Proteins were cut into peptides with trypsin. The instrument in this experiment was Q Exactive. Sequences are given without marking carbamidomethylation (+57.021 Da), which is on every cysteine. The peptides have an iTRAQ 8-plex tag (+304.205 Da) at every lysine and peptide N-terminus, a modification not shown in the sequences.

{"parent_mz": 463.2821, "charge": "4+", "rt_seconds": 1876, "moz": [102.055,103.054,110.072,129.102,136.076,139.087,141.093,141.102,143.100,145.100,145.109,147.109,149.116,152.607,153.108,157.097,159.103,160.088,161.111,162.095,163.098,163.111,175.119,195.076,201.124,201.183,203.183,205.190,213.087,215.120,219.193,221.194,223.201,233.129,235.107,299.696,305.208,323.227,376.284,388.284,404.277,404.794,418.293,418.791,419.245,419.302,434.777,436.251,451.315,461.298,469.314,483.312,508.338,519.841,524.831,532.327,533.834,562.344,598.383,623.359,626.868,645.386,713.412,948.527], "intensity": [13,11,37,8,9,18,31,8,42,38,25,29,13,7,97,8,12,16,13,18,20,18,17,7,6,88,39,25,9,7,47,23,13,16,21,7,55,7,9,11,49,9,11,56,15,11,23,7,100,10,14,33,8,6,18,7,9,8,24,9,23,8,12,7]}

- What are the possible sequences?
  1. VKETADFK | firm

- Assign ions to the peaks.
  m/z 102.055: imm(E)
m/z 299.696: y2^2
m/z 305.208: intact tag
m/z 376.284: a1
m/z 404.277: b1
m/z 418.791: b2^2
m/z 451.315: y1
m/z 483.312: b3^2
m/z 524.831: b4-18^2
m/z 533.834: b4^2
m/z 598.383: y2
m/z 626.868: b6^2
m/z 713.412: y3